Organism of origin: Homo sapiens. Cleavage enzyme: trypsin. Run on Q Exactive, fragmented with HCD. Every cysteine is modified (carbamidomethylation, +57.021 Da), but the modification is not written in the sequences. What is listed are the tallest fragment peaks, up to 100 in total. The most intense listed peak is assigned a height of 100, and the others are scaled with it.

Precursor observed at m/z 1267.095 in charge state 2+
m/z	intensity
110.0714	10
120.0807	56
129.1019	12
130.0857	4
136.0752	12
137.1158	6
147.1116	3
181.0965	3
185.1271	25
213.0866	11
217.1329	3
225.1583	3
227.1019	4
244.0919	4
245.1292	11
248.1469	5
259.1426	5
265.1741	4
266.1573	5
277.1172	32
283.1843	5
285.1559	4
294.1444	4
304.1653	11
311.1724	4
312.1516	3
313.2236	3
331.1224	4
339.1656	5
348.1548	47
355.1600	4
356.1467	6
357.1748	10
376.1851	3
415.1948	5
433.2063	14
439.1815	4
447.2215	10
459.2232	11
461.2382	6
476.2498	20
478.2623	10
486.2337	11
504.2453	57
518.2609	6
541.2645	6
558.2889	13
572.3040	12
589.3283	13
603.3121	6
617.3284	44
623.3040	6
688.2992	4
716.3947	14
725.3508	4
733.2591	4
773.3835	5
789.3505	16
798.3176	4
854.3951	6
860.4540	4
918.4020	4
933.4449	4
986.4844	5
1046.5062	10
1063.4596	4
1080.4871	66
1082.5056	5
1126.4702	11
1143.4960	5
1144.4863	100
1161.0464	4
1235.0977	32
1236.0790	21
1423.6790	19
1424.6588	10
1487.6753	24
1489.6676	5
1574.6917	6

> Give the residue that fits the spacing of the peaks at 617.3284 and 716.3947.
Observed difference: 99.0663. Matching residue: valine (V). Residue mass: 99.0684.

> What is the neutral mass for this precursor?
Multiplying (m/z − 1.00728) by 2 gives a neutral mass of 2532.175 Da.

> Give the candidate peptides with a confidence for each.
GVFEAIVDQSPFVPEETM(+15.99)EEQK(+8.01), 0.99

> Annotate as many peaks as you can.
ion	m/z
y2	283.1843
y4	541.2645
y5	688.2992
y6	789.3505
y7	918.4020
y9	1144.4863
y12	1487.6753
y13	1574.6917
b3	304.1653
b4	433.2063
b5	504.2453
b6	617.3284
b7	716.3947
b10	1046.5062
y1-H2O	137.1158
y2-H2O	265.1741
y2-NH3	266.1573
y6-CH4SO	725.3508
y7-CH4SO	854.3951
y9-CH4SO	1080.4871
y9-H2O	1126.4702
y12-CH4SO	1423.6790
b4-H2O	415.1948
b5-H2O	486.2337
a2	129.1019
a5	476.2498
a6	589.3283
precursor-CH4SO++	1235.0977
internal AI	185.1271
internal PF-CO	217.1329
internal PE	227.1019
internal DQ	244.0919
internal PF	245.1292
internal FE	277.1172
internal DQS	331.1224
internal FEA	348.1548
internal PEE	356.1467
internal VFE	376.1851
internal VFEA	447.2215
internal FEAI	461.2382
immonium F	120.0807

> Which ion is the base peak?
The peak at m/z 1144.4863 is y9: the last 9 residues (PEETMEEQK), charge 1+.